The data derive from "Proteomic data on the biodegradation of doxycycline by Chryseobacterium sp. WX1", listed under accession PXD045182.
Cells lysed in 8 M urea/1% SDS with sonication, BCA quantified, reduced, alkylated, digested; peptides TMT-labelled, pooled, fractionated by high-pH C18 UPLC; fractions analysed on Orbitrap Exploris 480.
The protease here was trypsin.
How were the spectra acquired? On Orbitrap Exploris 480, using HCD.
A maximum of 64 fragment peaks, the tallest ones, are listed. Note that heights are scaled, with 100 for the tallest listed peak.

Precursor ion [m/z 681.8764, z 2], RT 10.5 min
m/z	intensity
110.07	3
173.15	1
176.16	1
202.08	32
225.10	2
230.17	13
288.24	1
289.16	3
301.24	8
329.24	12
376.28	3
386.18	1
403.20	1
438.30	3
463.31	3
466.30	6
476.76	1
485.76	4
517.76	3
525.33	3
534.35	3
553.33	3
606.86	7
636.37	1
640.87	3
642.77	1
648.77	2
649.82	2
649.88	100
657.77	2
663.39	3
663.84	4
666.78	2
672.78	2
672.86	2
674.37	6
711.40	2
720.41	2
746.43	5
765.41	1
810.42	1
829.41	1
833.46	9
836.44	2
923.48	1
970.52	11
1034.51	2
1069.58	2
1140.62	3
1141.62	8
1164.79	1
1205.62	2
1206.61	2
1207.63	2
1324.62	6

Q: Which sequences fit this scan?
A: (tmt)-VHSM(ox)EASK(tmt)
Estimated probability: 0.99

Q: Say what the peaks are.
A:
ion	m/z
precursor-CH4SO^2	649.88
cleaved tag	230.17
b1	329.24
y7-CH4SO	970.52
y6-CH4SO	833.46
a1	301.24
b2	466.30
y5-CH4SO	746.43
y7-CH4SO^2	485.76
y7^2	517.76
y4	663.39
y2	463.31
y1	376.28
a2	438.30
y3	534.35
immonium H	110.07
a3	525.33
b3	553.33
y7	1034.51
b6-CH4SO	836.44
b4-CH4SO	636.37
b5-CH4SO	765.41
b5	829.41
y5	810.42
b7-CH4SO	923.48

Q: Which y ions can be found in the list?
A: y1, y2, y3, y4, y5 and y7.

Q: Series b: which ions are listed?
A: b1, b2, b3 and b5.